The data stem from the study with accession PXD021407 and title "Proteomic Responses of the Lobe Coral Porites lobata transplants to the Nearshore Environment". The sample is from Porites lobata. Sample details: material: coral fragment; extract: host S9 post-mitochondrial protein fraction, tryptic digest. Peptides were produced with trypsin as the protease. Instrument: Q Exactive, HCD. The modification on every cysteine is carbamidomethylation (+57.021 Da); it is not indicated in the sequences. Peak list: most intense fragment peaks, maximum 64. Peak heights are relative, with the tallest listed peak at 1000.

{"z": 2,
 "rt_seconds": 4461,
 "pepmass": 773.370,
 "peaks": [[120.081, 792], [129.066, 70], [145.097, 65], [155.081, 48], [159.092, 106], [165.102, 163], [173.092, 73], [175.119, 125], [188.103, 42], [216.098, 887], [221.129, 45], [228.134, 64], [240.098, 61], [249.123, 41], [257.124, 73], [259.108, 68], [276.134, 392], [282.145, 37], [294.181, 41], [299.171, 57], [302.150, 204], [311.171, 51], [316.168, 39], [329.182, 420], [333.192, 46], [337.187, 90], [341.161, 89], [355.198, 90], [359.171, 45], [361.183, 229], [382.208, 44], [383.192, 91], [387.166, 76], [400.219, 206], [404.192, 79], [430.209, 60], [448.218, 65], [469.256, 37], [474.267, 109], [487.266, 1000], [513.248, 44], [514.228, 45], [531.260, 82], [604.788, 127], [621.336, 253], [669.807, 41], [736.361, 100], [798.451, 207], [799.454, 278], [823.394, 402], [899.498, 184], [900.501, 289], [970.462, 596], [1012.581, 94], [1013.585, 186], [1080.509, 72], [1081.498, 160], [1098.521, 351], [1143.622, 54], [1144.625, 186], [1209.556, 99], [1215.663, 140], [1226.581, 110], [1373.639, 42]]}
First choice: ATFQQFSDFLGER - high
Calculated mass: 1544.7260 Da
Bond coverage: 10 of 12
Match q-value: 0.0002
Organism: Porites lobata
Stretches of unproven order: A1-T2, G11-E12
Annotated peaks:
120.08 F immonium
145.10 a2
155.08 b2-H2O
173.09 b2
175.12 y1
302.15 b3-H2O
361.18 y3
404.19 internal FQQ
430.21 b4-H2O
448.22 b4
474.27 y4
604.79 y10-H2O²⁺
621.34 y5
736.36 y6
823.39 y7
970.46 y8
1080.51 y9-H2O
1081.50 y9-NH3
1098.52 y9
1209.56 y10-NH3
1226.58 y10
1373.64 y11
Likely interfering peptide: TNLAMITPTIPGWK (2+, m/z 771.92): b2 216.10, b3 329.18, y2 333.19, b4 400.22, y4 487.27, b5 531.26, y7 798.45, y8 899.50, y9 1012.58, y10 1143.62